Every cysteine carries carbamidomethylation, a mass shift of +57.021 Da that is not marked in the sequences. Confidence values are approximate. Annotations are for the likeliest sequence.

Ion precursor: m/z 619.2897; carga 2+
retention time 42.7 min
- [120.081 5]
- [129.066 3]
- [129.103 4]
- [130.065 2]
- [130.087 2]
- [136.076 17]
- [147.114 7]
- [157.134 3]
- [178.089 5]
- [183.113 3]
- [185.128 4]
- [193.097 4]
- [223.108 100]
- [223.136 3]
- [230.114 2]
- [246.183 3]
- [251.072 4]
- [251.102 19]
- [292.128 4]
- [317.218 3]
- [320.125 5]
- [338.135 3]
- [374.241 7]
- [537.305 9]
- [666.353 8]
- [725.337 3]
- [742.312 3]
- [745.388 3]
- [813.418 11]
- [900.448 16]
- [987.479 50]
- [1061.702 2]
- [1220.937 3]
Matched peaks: 120.081 [Imm-F]; 129.066 [int GA]; 129.103 [y1-H2O]; 130.087 [y1-NH3]; 136.076 [Imm-Y]; 147.114 [y1]; 223.108 [a2]; 246.183 [y2]; 251.102 [b2]; 292.128 [int YGA]; 317.218 [y3]; 320.125 [b3-H2O]; 338.135 [b3]; 374.241 [y4]; 537.305 [y5]; 666.353 [y6]; 813.418 [y7]; 900.448 [y8]; 987.479 [y9]
Peptide: SYSSFEYGAVK
Match probability: 99%
Mods: none | Elemental formula: C57H80N12O19 | Monoisotopic mass: 1236.5663 Da | Precursor mass error: -1.1 ppm | Share of listed intensity explained: 86% | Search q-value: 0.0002 | From protein: beta-glucosidase (AO090701000274, Q2U8V9) | Observed mass: 1236.565 Da

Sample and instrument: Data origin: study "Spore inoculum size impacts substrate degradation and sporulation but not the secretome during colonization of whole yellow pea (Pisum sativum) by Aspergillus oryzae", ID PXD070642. Organisms in this study: Lathyrus oleraceus and Aspergillus oryzae RIB40. Conditions of this sample: material: aqueous extract of colonized pea; time: 7 days; medium: whole yellow pea (solid-state fermentation). Proteins were cut into peptides with trypsin. The peptides were measured on Orbitrap Exploris 480.